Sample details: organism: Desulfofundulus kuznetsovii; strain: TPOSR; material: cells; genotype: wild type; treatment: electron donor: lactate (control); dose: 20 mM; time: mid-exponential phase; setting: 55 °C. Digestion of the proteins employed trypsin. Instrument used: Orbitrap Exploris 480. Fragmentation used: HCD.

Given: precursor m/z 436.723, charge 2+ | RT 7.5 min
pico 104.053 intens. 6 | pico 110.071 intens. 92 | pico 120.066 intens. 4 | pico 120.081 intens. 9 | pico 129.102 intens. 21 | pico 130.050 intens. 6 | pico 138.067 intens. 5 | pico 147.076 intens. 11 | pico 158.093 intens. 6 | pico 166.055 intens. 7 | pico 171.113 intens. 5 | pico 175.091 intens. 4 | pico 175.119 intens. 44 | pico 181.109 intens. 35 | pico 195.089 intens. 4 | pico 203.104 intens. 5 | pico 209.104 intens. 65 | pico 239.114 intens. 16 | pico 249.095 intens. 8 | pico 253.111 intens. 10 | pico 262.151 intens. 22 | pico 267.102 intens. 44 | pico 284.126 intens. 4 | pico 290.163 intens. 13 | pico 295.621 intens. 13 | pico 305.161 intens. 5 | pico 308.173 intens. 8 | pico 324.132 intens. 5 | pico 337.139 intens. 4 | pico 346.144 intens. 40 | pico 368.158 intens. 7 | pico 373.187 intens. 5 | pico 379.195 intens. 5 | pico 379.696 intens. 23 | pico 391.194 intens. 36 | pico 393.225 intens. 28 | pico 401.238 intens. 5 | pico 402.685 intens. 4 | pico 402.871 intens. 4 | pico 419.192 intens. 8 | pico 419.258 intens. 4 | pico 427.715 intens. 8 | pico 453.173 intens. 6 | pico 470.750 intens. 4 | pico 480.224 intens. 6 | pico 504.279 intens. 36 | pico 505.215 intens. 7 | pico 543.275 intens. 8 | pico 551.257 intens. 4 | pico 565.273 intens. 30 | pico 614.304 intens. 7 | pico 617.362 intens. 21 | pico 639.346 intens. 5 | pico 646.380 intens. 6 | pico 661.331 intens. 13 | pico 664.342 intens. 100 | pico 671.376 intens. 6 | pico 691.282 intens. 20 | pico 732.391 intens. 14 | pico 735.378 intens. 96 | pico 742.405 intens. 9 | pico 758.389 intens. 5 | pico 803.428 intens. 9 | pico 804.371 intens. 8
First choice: HAVGDAFR [99%]
Molecular formula: C38H57N13O11
Backbone bonds with an ion: 6 of 7
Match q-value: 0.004
Observed mass: 871.431 Da
Peptide ends: one end was not made by the enzyme
Order not shown by the fragments: G4-D5
Peak annotations:
pico 104.053 intens. 6 = ? | pico 110.071 intens. 92 = imm(H) | pico 120.066 intens. 4 = ? | pico 120.081 intens. 9 = imm(F) | pico 129.102 intens. 21 = ? | pico 130.050 intens. 6 = ? | pico 138.067 intens. 5 = ? | pico 147.076 intens. 11 = ? | pico 158.093 intens. 6 = y1-NH3 | pico 166.055 intens. 7 = ? | pico 171.113 intens. 5 = int. AV | pico 175.091 intens. 4 = ? | pico 175.119 intens. 44 = y1 | pico 181.109 intens. 35 = a2 | pico 195.089 intens. 4 = ? | pico 203.104 intens. 5 = ? | pico 209.104 intens. 65 = b2 | pico 239.114 intens. 16 = ? | pico 249.095 intens. 8 = ? | pico 253.111 intens. 10 = ? | pico 262.151 intens. 22 = ? | pico 267.102 intens. 44 = ? | pico 284.126 intens. 4 = ? | pico 290.163 intens. 13 = b3-H2O | pico 295.621 intens. 13 = ? | pico 305.161 intens. 5 = y2-NH3 | pico 308.173 intens. 8 = b3 | pico 324.132 intens. 5 = ? | pico 337.139 intens. 4 = ? | pico 346.144 intens. 40 = ? | pico 368.158 intens. 7 = ? | pico 373.187 intens. 5 = ? | pico 379.195 intens. 5 = ? | pico 379.696 intens. 23 = ? | pico 391.194 intens. 36 = ? | pico 393.225 intens. 28 = y3 | pico 401.238 intens. 5 = ? | pico 402.685 intens. 4 = ? | pico 402.871 intens. 4 = ? | pico 419.192 intens. 8 = ? | pico 419.258 intens. 4 = ? | pico 427.715 intens. 8 = parent-H2O 2+ | pico 453.173 intens. 6 = ? | pico 470.750 intens. 4 = ? | pico 480.224 intens. 6 = b5 | pico 504.279 intens. 36 = ? | pico 505.215 intens. 7 = ? | pico 543.275 intens. 8 = ? | pico 551.257 intens. 4 = b6 | pico 565.273 intens. 30 = y5 | pico 614.304 intens. 7 = ? | pico 617.362 intens. 21 = ? | pico 639.346 intens. 5 = ? | pico 646.380 intens. 6 = ? | pico 661.331 intens. 13 = ? | pico 664.342 intens. 100 = y6 | pico 671.376 intens. 6 = ? | pico 691.282 intens. 20 = ? | pico 732.391 intens. 14 = ? | pico 735.378 intens. 96 = y7 | pico 742.405 intens. 9 = ? | pico 758.389 intens. 5 = ? | pico 803.428 intens. 9 = ? | pico 804.371 intens. 8 = ?